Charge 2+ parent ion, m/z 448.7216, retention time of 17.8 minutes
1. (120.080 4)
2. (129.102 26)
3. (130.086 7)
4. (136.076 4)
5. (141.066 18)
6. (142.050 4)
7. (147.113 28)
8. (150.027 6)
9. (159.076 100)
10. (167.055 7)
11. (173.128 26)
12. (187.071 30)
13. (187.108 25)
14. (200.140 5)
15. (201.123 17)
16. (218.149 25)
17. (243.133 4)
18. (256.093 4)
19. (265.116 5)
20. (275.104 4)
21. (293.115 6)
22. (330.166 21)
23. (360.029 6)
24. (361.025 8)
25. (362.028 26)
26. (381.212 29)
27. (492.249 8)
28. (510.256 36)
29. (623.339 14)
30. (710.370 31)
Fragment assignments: {"y1": 147.113, "y2": 218.149, "y3": 381.212, "y4": 510.256, "y5": 623.339, "y6": 710.370, "b2": 187.071, "y1-H2O": 129.102, "y1-NH3": 130.086, "y2-H2O": 200.140, "y2-NH3": 201.123, "y4-H2O": 492.249, "b3-H2O": 256.093, "a2": 159.076, "int. IE": 243.133, "int. EY-CO": 265.116, "int. EY-H2O": 275.104, "int. EY": 293.115, "int. SIE": 330.166, "imm(Y)": 136.076}
Shortlist:
1. DASIEYAK (prob. 99%)
Share of listed intensity explained: 76%
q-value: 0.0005
Protein: Probable alpha/beta-glucosidase agdC (agdC, Q4WRH9)
Neutral mass: 895.429 Da
Order taken from the database: D1-A2

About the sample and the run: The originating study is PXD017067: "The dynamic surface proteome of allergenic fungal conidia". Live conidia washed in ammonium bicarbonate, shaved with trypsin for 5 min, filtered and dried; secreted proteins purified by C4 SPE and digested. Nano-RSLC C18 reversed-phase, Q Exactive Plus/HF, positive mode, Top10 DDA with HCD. Conditions of this sample: material: resting conidia. Proteolysis was carried out with trypsin.